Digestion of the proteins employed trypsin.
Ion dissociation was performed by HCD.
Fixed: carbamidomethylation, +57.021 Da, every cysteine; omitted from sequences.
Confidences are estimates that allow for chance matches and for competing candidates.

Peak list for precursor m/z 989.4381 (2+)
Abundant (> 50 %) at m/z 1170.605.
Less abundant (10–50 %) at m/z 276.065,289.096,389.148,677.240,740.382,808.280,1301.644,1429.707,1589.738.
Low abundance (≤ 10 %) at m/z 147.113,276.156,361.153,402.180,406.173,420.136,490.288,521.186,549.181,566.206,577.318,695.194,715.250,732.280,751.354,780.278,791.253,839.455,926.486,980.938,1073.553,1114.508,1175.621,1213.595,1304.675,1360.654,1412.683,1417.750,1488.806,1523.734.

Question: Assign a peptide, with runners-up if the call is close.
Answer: CDICQMPFSVYSTLEK, near certain

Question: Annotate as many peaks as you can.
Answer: 1170.61 -> y10, 276.07 -> b2, 389.15 -> b3, 1301.64 -> y11, 1589.74 -> y13, 740.38 -> y6, 808.28 -> b6, 677.24 -> b5, 1429.71 -> y12, 289.10 -> int. CQ, 577.32 -> y5, 361.15 -> a3, 926.49 -> y8, 549.18 -> b4, 420.14 -> int. CQM, 791.25 -> b6-NH3, 1412.68 -> y12-NH3, 402.18 -> int. ICQ, 147.11 -> y1, 1073.55 -> y9, 490.29 -> y4, 839.46 -> y7, 980.94 -> parent-NH3²⁺, 521.19 -> a4, 276.16 -> y2

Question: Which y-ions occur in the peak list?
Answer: y1, y2, y4, y5, y6, y7, y8, y9, y10, y11, y12 and y13.

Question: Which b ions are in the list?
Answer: b2, b3, b4, b5 and b6.

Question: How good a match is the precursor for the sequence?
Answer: The theoretical value, m/z 989.4414, yields a relative error of -3.3 ppm.

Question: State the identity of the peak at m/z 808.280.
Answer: The ion observed at m/z 808.280 is b6. It represents the first 6 residues (CDICQM), charge 1+.